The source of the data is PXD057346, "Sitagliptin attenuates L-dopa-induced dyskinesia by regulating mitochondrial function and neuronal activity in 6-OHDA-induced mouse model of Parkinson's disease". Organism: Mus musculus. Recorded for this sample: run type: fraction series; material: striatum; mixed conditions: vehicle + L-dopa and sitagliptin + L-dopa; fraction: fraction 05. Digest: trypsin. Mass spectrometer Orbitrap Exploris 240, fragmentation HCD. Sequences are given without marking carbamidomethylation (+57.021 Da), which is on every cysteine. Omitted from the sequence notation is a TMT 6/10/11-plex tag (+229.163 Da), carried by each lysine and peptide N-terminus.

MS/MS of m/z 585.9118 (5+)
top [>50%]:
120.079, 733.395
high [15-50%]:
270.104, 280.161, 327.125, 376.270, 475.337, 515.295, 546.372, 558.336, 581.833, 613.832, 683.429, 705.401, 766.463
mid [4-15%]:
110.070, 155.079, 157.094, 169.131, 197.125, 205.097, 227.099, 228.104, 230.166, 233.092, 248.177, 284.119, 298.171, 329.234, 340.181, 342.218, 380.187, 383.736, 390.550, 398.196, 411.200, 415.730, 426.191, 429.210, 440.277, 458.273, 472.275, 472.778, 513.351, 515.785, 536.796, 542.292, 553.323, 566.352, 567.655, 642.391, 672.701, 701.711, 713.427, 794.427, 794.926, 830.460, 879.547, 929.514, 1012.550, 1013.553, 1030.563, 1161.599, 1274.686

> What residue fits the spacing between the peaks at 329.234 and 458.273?
The spacing comes out at 129.039. That corresponds to glutamate (E), residue mass 129.043.

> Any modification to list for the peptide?
Yes (oxidation on M20).

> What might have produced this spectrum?
VEGAFPVTMLPGDGVGPELM(ox)HAVK, probability 0.99

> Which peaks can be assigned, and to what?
{"y1": 376.270, "y2": 475.337, "y3": 546.372, "y4": 683.429, "y4²⁺": 342.218, "y5²⁺": 415.730, "y6²⁺": 472.275, "y7²⁺": 536.796, "y8³⁺": 390.550, "y9²⁺": 613.832, "b1": 329.234, "b2": 458.273, "b3": 515.295, "b5": 733.395, "b7": 929.514, "b8": 1030.563, "b9": 1161.599, "b10": 1274.686, "y5-CH4SO": 766.463, "y5-CH4SO²⁺": 383.736, "y6-CH4SO": 879.547, "y6-CH4SO²⁺": 440.277, "y9-CH4SO²⁺": 581.833, "b8-H2O": 1012.550, "a5": 705.401, "PG internal": 155.079, "GV internal": 157.094, "PV-CO internal": 169.131, "PV internal": 197.125, "TM-CO internal": 205.097, "PE internal": 227.099, "TM internal": 233.092, "PGD internal": 270.104, "PVT-H2O internal": 280.161, "GPE internal": 284.119, "PVT internal": 298.171, "PGDG internal": 327.125, "PEL internal": 340.181, "PGDGV internal": 426.191, "PVTM internal": 429.210, "PVTML internal": 542.292, "imm. H": 110.070, "imm. F": 120.079, "tag ion": 230.166, "y6²⁺ iso1": 472.778, "b8-H2O iso1": 1013.553}

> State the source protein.
Isocitrate dehydrogenase [NAD] subunit, mitochondrial (Idh3b, Q91VA7), residues 44 to 67.

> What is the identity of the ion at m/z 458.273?
m/z 458.273 is b2: the first 2 residues (VE), charge 1+.